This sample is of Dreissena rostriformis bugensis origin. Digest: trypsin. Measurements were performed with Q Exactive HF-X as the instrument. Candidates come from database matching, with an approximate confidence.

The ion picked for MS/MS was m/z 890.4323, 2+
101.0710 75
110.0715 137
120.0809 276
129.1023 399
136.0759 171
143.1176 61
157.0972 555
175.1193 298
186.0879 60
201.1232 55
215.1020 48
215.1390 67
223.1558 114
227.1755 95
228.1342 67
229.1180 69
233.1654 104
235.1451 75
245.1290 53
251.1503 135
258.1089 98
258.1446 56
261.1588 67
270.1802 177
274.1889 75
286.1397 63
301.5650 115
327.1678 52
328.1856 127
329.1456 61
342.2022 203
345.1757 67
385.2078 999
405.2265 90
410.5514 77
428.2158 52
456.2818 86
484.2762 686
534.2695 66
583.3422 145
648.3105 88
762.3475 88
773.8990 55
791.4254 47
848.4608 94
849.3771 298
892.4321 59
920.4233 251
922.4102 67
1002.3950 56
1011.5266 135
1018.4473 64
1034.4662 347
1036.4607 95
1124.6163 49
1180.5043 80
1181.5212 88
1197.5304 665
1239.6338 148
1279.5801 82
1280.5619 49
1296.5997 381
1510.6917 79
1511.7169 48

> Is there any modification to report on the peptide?
Yes. On the peptide: carbamylation on the N-terminus.

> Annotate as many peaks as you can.
175.1193 [y1 +R] | 274.1889 [y2 +V] | 405.2265 [y3 +M] | 534.2695 [y4 +E] | 648.3105 [y5 +N] | 762.3475 [y6 +N] | 849.3771 [y7 +S] | 920.4233 [y8 +A] | 1034.4662 [y9 +N] | 1197.5304 [y10 +Y] | 1296.5997 [y11 +V] | 1510.6917 [y13 +DV] | 157.0972 [b1 +[Carbamyl]-I] | 270.1802 [b2 +I] | 385.2078 [b3 +D] | 484.2762 [b4 +V] | 583.3422 [b5 +V] | 1180.5043 [y10-NH3] | 1279.5801 [y11-NH3] | 129.1023 [a1] | 456.2818 [a4] | 186.0879 [NA internal] | 201.1232 [ID-CO internal] | 215.1020 [DV internal] | 229.1180 [ID internal] | 328.1856 [IDV internal] | 136.0759 [immonium Y]

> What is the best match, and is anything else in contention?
{"[Carbamyl]-IIDVVYNASNNEMVR": "probable"}

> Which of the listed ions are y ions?
y1, y2, y3, y4, y5, y6, y7, y8, y9, y10, y11 and y13.

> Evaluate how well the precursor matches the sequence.
That is an error of -6.8 ppm, since the calculated m/z is 890.4383.

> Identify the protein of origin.
40S ribosomal protein S8 (DPMN_156012, A0A9D4FUT1, Dreissena polymorpha), residues 41 to 55; number of other genes with the same peptide: 1.